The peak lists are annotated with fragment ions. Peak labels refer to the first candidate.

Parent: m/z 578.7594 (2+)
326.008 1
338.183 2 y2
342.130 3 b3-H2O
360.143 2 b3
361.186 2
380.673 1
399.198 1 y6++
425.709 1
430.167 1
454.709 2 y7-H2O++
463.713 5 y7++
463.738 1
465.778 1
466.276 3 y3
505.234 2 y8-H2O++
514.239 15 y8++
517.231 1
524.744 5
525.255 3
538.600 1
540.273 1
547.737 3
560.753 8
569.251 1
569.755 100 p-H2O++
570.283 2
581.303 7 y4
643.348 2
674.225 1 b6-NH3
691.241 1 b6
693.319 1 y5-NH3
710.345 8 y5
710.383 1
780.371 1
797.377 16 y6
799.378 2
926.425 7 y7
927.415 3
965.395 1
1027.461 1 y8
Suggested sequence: Q[Deamidated]TESEDKYR
Probability: 0.99
Modified residues: deamidation on Q1 | Monoisotopic mass: 1155.5044 Da | Mass error: -0.1 ppm | Matched intensity: 80% | Precursor neutral mass: 1155.504 Da

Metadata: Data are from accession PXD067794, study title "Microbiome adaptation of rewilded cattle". Sampled organism(s): Bos taurus. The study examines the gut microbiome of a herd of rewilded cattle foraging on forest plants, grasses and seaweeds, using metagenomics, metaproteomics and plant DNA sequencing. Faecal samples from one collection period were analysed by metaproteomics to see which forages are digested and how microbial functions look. Digestion protease: trypsin. The peptides were measured on timsTOF Pro.